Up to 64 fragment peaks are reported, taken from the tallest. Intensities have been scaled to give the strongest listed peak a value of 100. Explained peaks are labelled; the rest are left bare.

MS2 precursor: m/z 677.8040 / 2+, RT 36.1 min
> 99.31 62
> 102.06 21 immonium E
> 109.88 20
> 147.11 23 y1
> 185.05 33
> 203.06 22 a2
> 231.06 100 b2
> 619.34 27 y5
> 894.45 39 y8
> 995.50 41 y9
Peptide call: DDETSSTLEVMK
Confidence: 90%
Not ruled out: -
Chemical formula: C54H91N13O25S
Mass error: -2.6 ppm
Explained intensity: 70%
Backbone bonds with an ion: 5 of 11
Protein match: Ribosomal RNA-processing protein 14 (RRP14, P36080)
Residues: 61-72
Measured neutral mass: 1353.593 Da
Stretches of unproven order: S5-T7, L8-M11

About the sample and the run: Organism of origin: Saccharomyces cerevisiae. Conditions of this sample: strain: BY4741; material: cells; genotype: NAT3-protein A tagged; treatment: bait Nat3p (NatB); extract: IgG affinity purification of translating ribosomes (sel-TRAP). The sample was digested using trypsin. Fragment spectra were generated by HCD and measured on Q Exactive.